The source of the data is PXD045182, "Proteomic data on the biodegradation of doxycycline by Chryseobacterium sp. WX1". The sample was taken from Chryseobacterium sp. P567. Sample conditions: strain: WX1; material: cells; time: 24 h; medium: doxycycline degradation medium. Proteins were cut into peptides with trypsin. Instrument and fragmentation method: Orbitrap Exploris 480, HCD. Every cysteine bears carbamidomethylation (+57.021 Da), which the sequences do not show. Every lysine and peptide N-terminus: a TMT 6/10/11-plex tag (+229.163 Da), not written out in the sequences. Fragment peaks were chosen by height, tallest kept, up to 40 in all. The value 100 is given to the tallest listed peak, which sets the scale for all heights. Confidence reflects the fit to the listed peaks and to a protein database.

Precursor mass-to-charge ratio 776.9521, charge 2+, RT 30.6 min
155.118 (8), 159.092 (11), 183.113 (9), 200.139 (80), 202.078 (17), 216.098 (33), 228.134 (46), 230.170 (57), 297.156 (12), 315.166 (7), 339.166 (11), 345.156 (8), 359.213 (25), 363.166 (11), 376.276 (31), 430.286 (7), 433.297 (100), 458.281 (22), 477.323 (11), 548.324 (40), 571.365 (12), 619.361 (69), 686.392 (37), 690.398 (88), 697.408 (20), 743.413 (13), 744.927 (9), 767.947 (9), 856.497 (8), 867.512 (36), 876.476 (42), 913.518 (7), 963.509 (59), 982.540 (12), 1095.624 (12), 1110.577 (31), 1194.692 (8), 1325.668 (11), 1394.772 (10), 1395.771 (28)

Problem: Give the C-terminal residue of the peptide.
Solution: K, lysine.

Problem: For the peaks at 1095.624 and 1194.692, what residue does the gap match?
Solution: Peak-to-peak difference 99.068; matches valine (V), residue mass 99.068.

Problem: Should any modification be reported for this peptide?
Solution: Yes, the following: deamidation on N4.

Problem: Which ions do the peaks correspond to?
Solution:
  228.134 internal GIG
  230.170 whole tag
  359.213 b1
  376.276 y1
  430.286 a2
  458.281 b2
  477.323 y2
  571.365 b3
  686.392 b4
  697.408 y4
  743.413 b5
  767.947 prec-18^2+
  856.497 b6
  867.512 y6
  913.518 b7
  982.540 y7
  1095.624 y8
  1194.692 y9

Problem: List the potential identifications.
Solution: EVIN(deam)GIGYTK, secure

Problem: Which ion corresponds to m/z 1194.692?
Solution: The peak at m/z 1194.692 is y9: the last 9 residues (VINGIGYTK), charge 1+.